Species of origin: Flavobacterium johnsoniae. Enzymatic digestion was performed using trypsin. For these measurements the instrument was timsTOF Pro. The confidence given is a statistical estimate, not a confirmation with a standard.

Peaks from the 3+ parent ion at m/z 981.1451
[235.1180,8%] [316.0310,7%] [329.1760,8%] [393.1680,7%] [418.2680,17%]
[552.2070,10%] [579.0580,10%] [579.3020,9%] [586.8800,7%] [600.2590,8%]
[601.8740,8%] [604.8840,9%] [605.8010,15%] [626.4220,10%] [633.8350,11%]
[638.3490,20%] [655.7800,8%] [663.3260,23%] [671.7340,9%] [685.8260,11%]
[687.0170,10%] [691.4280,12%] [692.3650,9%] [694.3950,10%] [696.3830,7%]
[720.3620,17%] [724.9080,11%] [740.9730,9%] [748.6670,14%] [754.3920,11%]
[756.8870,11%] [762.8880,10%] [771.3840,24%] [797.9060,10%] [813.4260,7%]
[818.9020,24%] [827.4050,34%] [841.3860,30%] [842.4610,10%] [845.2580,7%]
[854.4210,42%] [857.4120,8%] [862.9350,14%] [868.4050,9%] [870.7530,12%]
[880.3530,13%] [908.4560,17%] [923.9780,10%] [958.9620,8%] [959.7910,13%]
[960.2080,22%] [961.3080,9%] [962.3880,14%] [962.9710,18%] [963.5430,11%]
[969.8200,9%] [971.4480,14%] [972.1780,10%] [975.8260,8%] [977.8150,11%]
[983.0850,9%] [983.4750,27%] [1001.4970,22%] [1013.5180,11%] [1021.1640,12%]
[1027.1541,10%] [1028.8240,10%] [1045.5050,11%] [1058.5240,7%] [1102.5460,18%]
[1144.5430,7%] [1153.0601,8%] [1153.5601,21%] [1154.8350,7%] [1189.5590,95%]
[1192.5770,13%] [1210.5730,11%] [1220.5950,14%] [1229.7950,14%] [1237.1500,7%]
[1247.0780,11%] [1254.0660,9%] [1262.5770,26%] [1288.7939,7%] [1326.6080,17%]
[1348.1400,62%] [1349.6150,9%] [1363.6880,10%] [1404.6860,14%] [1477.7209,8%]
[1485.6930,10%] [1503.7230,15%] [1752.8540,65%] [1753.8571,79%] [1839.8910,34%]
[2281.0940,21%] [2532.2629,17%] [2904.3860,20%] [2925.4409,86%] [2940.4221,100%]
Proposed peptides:
1) RGTFYTDGQALDITNVSTFTDGYAVTK - probable, 90%
Monoisotopic mass: 2940.4141 Da | Error: -0.2 ppm | Bond coverage: 10 of 26 | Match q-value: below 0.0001 | Residues whose order the peaks leave open: R1-D7, G8-L11, D12-I13, T14-N15, T20-D21, G22-Y23, A24-K27
Interpreted peaks:
418.2680 → y4
605.8010 → b11(2+)
638.3490 → y6
827.4050 → b15(2+)
841.3860 → b7
854.4210 → y8
857.4120 → y16-H2O(2+)
868.4050 → b16-NH3(2+)
983.4750 → y9-H2O
1001.4970 → y9
1013.5180 → y19-H2O(2+)
1102.5460 → y10
1189.5590 → y11
1192.5770 → b11-H2O
1210.5730 → b11
1254.0660 → b23-NH3(2+)
1262.5770 → b23(2+)
1485.6930 → y14-H2O
1503.7230 → y14
1752.8540 → b16
1753.8571 → b16 isotope
1839.8910 → b17